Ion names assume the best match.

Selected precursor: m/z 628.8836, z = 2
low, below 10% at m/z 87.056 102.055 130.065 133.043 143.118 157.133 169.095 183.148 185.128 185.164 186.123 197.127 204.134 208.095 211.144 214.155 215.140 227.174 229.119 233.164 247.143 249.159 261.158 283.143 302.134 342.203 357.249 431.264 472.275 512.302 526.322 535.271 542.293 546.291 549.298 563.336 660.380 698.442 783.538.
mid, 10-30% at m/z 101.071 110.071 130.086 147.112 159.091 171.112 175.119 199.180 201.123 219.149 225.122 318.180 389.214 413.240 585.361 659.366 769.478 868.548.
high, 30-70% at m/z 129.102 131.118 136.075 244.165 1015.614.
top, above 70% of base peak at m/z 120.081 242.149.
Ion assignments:
| m/z | ion |
|---|---|
| 101.071 | imm. Q |
| 120.081 | imm. F |
| 129.102 | y1-H2O |
| 130.086 | y1-NH3 |
| 143.118 | internal-VA-CO |
| 147.112 | y1 |
| 157.133 | internal-AI-CO |
| 171.112 | internal-VA |
| 183.148 | internal-LP-CO |
| 185.128 | internal-AI |
| 199.180 | internal-II-CO |
| 201.123 | internal-ID-CO |
| 211.144 | internal-LP |
| 214.155 | a2 |
| 219.149 | internal-FV-CO |
| 225.122 | b2-NH3 |
| 227.174 | internal-II |
| 229.119 | internal-ID |
| 242.149 | b2 |
| 244.165 | y2 |
| 247.143 | internal-FV |
| 318.180 | internal-FVA |
| 342.203 | internal-IID |
| 357.249 | y3 |
| 389.214 | b3 |
| 413.240 | internal-AIID |
| 431.264 | internal-FVAI |
| 472.275 | y4 |
| 542.293 | b5-NH3 |
| 563.336 | y10-H2O^2 |
| 585.361 | y5 |
| 698.442 | y6 |
| 769.478 | y7 |
| 868.548 | y8 |
| 1015.614 | y9 |
Leading candidate: IQFVAIIDLPK, 99%
PTMs: none
Monoisotopic mass: 1255.7540 Da
Matched intensity: 70%
Stretches of unproven order: I1-Q2

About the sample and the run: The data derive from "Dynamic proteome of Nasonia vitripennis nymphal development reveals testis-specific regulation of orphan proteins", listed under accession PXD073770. The sample analysed here came from Nasonia vitripennis. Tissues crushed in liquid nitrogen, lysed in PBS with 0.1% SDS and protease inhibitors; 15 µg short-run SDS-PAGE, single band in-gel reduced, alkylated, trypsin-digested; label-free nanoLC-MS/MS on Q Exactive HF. Proteolytic enzyme: trypsin. Acquisition instrument: Q Exactive HF.